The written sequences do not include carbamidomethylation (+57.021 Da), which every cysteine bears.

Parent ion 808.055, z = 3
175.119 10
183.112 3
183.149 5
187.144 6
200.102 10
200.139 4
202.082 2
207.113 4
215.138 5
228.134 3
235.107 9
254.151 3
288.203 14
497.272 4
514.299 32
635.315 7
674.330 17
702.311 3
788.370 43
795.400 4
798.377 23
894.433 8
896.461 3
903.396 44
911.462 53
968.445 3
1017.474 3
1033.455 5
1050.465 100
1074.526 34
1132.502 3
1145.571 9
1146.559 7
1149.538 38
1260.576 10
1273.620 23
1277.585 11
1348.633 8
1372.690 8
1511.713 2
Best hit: KYAASNYLYAQVFDNCPELR
Probability correct: 0.98
Modified residues: only the fixed ones
Elemental formula: C109H160N28O33S
Bonds covered: 13 of 19
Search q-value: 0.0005
Organism: Flavobacterium johnsoniae
Observed mass: 2421.143 Da
Residues the ladder does not order: K1-N6, P17-E18
Ion assignments: y1 = 175.119 | int(AQ) = 200.102 | int(QV-CO) = 200.139 | int(SN) = 202.082 | int(YA-CO) = 207.113 | int(QV) = 228.134 | int(YA) = 235.107 | y2 = 288.203 | y4-NH3 = 497.272 | y4 = 514.299 | b6 = 635.315 | y5 = 674.330 | y6 = 788.370 | b7 = 798.377 | y14^2+ = 894.433 | y7 = 903.396 | b8 = 911.462 | y8 = 1050.465 | b9 = 1074.526 | y9-NH3 = 1132.502 | b10 = 1145.571 | y9 = 1149.538 | y10-NH3 = 1260.576 | b11 = 1273.620 | y10 = 1277.585 | y11 = 1348.633 | b12 = 1372.690

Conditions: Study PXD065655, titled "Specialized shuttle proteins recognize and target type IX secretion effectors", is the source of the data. The sample comes from Flavobacterium johnsoniae. Recorded for this sample: strain: CJ1827 (streptomycin-resistant derivative of ATCC 17061); material: cell lysate; medium: Casitone Yeast Extract (CYE); extract: anti-GFP co-immunoprecipitation after DSSO cross-linking. Digestion: trypsin. The measurements were made on Q Exactive Plus. Processing: isotope clusters collapsed and converted to charge 1; other peaks left as measured.